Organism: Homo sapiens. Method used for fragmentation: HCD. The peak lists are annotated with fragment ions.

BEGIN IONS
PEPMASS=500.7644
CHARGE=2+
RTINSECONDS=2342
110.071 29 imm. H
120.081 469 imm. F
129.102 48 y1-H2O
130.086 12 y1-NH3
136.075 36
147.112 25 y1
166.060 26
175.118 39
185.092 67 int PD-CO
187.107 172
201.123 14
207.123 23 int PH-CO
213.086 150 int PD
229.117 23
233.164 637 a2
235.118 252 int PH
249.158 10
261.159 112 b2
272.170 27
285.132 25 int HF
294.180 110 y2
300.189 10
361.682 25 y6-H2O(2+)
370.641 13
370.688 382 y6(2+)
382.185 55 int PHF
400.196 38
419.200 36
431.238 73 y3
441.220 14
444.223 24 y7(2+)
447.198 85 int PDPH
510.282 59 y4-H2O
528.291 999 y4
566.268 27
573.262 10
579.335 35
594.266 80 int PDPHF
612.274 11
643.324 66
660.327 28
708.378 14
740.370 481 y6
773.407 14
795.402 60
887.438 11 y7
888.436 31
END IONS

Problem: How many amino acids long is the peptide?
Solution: It contains 8 residues.

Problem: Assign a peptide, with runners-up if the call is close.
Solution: LFPDPHFK, confident

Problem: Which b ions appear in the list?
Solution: b2.